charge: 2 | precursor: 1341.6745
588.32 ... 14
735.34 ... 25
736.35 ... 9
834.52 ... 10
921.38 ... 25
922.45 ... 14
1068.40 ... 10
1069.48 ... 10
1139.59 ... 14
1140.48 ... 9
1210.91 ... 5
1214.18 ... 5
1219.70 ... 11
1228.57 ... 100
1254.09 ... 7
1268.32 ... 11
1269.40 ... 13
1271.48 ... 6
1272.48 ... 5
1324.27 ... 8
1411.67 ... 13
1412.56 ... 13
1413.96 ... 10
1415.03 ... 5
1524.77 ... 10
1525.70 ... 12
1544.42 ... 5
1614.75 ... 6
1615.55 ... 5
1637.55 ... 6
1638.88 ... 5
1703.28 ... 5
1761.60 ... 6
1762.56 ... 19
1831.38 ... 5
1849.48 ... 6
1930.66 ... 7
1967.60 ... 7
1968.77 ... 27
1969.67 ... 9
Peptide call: NLPQYVSNELLE[Methyl]EAFSVFGQVER - favoured or NLPQYVSNELLEE[Methyl]AFSVFGQVER - outside chance
These differ only in where the modification sits.
Protein match: Non-POU domain-containing octamer-binding protein (NONO, Q15233)
Location: 154-176
Measured neutral mass: 2681.334 Da
Peak annotations (best match): 588.32 (y5) | 735.34 (y6) | 736.35 (y6 isotope) | 834.52 (y7) | 921.38 (y8) | 922.45 (y8 isotope) | 1068.40 (y9) | 1139.59 (y10) | 1228.57 (y21 2+) | 1268.32 (y11) | 1271.48 (b11) | 1272.48 (b11 isotope) | 1411.67 (y12) | 1412.56 (y12 isotope) | 1524.77 (y13) | 1525.70 (b13-H2O) | 1614.75 (b14) | 1761.60 (b15)

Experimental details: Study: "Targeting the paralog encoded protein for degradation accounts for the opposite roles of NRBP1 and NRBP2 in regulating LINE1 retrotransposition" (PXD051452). The sample derives from Homo sapiens. Recorded for this sample: strain: MCF-7; material: cells; extract: immunoprecipitate, in-gel trypsin digest. Enzymatic digestion was performed using trypsin. Fragment masses are of low resolution, good to about 0.5 m/z.